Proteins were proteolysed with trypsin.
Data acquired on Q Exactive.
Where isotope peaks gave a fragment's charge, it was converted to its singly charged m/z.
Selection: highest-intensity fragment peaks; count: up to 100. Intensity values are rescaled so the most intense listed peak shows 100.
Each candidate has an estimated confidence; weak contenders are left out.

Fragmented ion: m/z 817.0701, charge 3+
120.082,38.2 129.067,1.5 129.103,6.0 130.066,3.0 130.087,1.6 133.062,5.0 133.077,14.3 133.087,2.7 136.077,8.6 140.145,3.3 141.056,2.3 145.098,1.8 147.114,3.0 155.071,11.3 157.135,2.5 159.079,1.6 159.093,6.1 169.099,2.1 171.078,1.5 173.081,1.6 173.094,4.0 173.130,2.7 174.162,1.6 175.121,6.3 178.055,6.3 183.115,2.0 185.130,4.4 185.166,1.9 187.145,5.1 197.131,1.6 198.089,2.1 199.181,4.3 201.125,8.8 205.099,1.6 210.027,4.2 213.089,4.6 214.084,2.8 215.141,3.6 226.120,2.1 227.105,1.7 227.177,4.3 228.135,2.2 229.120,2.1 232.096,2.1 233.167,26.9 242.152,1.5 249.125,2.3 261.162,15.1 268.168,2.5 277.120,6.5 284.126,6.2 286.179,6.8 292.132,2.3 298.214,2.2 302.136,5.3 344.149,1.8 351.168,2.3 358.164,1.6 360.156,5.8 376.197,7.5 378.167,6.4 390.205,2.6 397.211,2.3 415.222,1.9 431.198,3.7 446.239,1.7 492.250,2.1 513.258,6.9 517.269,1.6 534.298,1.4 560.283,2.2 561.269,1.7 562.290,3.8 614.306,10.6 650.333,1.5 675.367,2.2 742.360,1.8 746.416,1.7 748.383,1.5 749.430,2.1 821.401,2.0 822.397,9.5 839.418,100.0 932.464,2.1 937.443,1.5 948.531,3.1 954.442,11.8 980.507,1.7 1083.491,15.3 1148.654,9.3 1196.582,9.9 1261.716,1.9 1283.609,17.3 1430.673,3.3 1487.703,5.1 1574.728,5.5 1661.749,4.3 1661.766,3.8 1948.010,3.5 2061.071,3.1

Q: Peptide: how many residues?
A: It has 22 residues.

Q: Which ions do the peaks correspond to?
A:
175.121: y1
376.197: y3
513.258: y4
614.306: y5
742.360: y6
839.418: y7
954.442: y8
1083.491: y9
1196.582: y10
1283.609: y11
1430.673: y12
1487.703: y13
1574.728: y14
1661.749: y15
261.162: b2
390.205: b3
562.290: b5
675.367: b6
821.401: y7-H2O
822.397: y7-NH3
233.167: a2
534.298: a5
145.098: internal TA-CO
157.135: internal AL-CO
173.094: internal TA
173.130: internal LS-CO
183.115: internal LS-H2O
185.130: internal AL
199.181: internal LL-CO
201.125: internal LS
205.099: internal GF
213.089: internal DP
214.084: internal SSG-H2O
226.120: internal PQ
227.177: internal LL
232.096: internal SSG
249.125: internal FE-CO
268.168: internal TAL-H2O
277.120: internal FE
284.126: internal ETA-H2O
286.179: internal TAL
292.132: internal SGF
298.214: internal ALL
302.136: internal ETA
358.164: internal LED
360.156: internal FET-H2O
378.167: internal FET
415.222: internal ETAL
120.082: F immonium

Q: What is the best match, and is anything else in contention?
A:
* LFETALLSSGFSLEDPQTHSNR (0.99)

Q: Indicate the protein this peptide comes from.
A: Heat shock protein HSP 90-beta (HSP90AB1, P08238), residues 658 to 679.

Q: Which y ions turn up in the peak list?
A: y1, y3, y4, y5, y6, y7, y8, y9, y10, y11, y12, y13, y14 and y15.